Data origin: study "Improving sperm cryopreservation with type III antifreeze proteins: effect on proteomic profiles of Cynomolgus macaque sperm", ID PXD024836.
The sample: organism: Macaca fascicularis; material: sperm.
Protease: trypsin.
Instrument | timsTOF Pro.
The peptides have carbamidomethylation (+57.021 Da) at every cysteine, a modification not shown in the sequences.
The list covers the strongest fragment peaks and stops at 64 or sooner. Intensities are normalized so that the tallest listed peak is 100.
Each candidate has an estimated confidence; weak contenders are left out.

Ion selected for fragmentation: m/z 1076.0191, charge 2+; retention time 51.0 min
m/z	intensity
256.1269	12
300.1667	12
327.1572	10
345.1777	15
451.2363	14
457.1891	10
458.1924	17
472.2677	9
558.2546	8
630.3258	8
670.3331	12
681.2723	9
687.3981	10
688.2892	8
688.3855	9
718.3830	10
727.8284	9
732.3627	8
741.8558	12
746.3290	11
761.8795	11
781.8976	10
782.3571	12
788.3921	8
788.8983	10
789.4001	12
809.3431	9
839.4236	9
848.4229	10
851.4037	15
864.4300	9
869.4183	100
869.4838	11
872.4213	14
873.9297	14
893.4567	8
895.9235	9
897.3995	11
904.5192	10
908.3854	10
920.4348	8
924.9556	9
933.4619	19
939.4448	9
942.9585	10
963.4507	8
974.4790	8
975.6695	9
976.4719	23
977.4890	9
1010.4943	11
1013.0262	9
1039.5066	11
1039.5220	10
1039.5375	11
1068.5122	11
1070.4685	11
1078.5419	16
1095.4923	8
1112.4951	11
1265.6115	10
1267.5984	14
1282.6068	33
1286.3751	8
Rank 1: VSSAPGPADQTTGIPTITSTSY (confidence 0.60); alternatively none of these (confidence 0.40)
Measured neutral mass: 2150.024 Da
Assignments:
mz,ion
256.1269,b3-H2O+
327.1572,b4-H2O+
345.1777,b4+
457.1891,y4+
782.3571,b9+
851.4037,y8-H2O+
869.4183,y8+
1039.5375,y10+
1095.4923,b12-NH3+
1112.4951,b12+
1265.6115,b14-NH3+
1282.6068,b14+